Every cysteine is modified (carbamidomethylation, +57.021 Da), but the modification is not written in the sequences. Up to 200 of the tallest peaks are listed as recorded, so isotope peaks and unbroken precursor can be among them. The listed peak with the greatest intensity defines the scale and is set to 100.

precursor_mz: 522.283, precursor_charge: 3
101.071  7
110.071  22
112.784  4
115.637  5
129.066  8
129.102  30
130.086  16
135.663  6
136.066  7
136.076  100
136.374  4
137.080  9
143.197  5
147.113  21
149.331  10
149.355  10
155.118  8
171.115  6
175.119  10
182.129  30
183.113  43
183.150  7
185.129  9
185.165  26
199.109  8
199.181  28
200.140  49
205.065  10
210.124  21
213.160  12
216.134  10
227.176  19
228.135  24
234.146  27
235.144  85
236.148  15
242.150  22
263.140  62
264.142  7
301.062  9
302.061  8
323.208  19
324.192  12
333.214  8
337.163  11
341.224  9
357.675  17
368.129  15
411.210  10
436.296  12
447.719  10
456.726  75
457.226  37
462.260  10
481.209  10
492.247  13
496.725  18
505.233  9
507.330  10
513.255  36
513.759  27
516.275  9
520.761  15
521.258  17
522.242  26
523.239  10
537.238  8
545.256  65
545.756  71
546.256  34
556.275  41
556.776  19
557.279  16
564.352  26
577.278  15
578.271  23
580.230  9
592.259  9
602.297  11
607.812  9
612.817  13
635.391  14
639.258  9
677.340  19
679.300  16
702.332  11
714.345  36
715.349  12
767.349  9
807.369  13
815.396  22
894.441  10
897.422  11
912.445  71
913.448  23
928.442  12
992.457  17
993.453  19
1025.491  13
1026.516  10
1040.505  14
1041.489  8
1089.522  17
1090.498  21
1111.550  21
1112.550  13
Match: QVLLAGAPTHDEVSK
How sure: firm
PTMs: none
Formula: C68H113N19O23
Theoretical neutral mass: 1563.8257 Da
Bond coverage: 12 of 14
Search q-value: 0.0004
Source protein: Phosphatidylinositol-glycan-specific phospholipase D (GPLD1, A0A6J2DMD4)
Protein positions: 667-681
Measured neutral mass: 1563.827 Da
Residues whose order the peaks leave open: Q1-V2, H10-D11
Explained peaks: y_1+ = 147.113; y_2+ = 234.146; y_3+ = 333.214; y_4+ = 462.260; y_6+ = 714.345; y_6++ = 357.675; y_7+ = 815.396; y_8+ = 912.445; y_8++ = 456.726; y_9++ = 492.247; y_10+ = 1040.505; y_11+ = 1111.550; y_11++ = 556.275; y_12++ = 612.817; b_2+ = 228.135; b_3+ = 341.224; y_1-H2O+ = 129.102; y_1-NH3+ = 130.086; y_2-H2O+ = 216.134; y_8-H2O+ = 894.441; y_8-H2O++ = 447.719; b_2-H2O+ = 210.124; b_3-H2O+ = 323.208; b_3-NH3+ = 324.192; b_4-H2O+ = 436.296; b_5-H2O+ = 507.330; b_6-H2O+ = 564.352; b_7-H2O+ = 635.391; b_12-H2O++ = 607.812; a_1+ = 101.071; a_2+ = 200.140; LAG internal = 242.150; HDEV internal = 481.209; immonium H = 110.071; y_8++ M+1 = 457.226; y_11++ M+1 = 556.776; y_11++ M+2 = 557.279; y_6+ M+1 = 715.349; y_8+ M+1 = 913.448; y_11+ M+1 = 1112.550

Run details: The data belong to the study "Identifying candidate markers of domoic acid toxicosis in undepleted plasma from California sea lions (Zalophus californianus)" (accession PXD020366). Taxon: Zalophus californianus. Sample conditions: material: plasma, undepleted. Proteolysis was carried out with trypsin. The instrument was Orbitrap Fusion Lumos.